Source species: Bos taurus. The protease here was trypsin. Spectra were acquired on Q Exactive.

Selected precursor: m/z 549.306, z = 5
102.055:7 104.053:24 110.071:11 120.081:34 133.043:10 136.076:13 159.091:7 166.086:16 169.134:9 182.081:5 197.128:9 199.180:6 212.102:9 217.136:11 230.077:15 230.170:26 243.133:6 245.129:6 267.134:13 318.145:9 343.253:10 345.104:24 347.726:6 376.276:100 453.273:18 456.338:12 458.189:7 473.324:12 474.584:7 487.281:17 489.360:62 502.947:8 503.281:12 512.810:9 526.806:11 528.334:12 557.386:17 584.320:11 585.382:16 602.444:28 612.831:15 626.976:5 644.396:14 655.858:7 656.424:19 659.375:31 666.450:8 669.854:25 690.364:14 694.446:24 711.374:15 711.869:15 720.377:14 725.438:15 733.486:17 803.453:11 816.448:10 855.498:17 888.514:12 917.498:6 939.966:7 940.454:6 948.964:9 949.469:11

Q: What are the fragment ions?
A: 376.276 is y1, 489.360 is y2, 120.081 is Imm-F, 602.444 is y3, 230.170 is cleaved tag, 669.854 is b10²⁺, 694.446 is b4, 104.053 is Imm-M, 345.104 is internal DND, 453.273 is b6²⁺, 557.386 is b3, 733.486 is y4, 711.869 is b11-NH3²⁺, 230.077 is internal DN, 612.831 is b9²⁺, 711.374 is b11-H2O²⁺, 720.377 is b11²⁺, 888.514 is b6-NH3, 456.338 is b2, 949.469 is b15²⁺ iso1, 526.806 is b7²⁺, 584.320 is b8²⁺, 110.071 is Imm-H, 343.253 is b1, 212.102 is internal PN, 948.964 is b15²⁺, 666.450 is a4, 458.189 is internal LDND, 939.966 is b15-H2O²⁺, 940.454 is b15-NH3²⁺, 347.726 is b4²⁺

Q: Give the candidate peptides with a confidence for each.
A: [TMT6plex]-IITHPNFN[Deamidated]GNTLDNDIMLIK[TMT6plex]
Posterior probability: 0.98

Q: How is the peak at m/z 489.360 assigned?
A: Peak m/z 489.360 -> y2: the last 2 residues (IK), charge 1+.

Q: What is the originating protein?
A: Trypsin (P00761, Sus scrofa), residues 78 to 97.

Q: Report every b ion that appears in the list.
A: b1, b2, b3, b4, b6, b7, b8, b9, b10, b11 and b15.

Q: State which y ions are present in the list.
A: y1, y2, y3 and y4.